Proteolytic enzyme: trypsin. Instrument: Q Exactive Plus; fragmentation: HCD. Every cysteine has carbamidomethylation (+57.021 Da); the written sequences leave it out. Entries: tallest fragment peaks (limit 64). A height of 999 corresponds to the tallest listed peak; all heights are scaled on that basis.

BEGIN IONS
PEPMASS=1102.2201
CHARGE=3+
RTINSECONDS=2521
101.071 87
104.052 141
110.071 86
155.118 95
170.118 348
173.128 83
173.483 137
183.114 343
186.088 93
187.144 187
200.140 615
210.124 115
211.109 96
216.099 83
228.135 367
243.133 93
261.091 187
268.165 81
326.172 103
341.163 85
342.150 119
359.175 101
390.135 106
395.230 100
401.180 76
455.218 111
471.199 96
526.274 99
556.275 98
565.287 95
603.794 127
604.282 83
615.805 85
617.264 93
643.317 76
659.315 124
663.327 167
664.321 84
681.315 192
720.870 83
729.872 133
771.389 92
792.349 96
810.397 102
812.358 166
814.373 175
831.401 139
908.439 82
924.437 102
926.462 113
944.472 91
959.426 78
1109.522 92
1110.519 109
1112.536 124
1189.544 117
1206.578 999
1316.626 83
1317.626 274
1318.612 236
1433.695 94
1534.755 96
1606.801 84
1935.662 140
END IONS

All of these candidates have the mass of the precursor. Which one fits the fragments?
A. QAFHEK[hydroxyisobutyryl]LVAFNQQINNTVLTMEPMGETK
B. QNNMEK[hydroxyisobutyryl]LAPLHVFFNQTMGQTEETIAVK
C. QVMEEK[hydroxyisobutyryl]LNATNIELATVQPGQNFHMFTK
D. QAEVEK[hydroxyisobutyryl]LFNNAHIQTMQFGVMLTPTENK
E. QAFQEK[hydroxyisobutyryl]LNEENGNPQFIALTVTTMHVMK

C, QVMEEK[hydroxyisobutyryl]LNATNIELATVQPGQNFHMFTK.

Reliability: 0.90
Interpreted peaks:
a1	101.071
M immonium	104.052
H immonium	110.071
internal-NA	186.088
a2	200.140
b2-18	210.124
b2-17	211.109
internal-TN	216.099
b2	228.135
internal-IE	243.133
internal-ME	261.091
b3-18	341.163
b3-17	342.150
b3	359.175
internal-MEE	390.135
y3	395.230
internal-NATN	401.180
b4-17	471.199
y4	526.274
b9-18^2	556.275
b9^2	565.287
y10^2	603.794
b10^2	615.805
b5	617.264
y11-17^2	659.315
y5	663.327
b11-17^2	664.321
internal-PGQNFH	681.315
b12-17^2	720.870
y6	810.397
b6-17	814.373
b6	831.401
y7	924.437
b7-18	926.462
b7	944.472
y9	1109.522
y9 13C	1110.519
b9-17	1112.536
y10-17	1189.544
y10	1206.578
y11-18	1316.626
y11-17	1317.626
y12	1433.695
y13	1534.755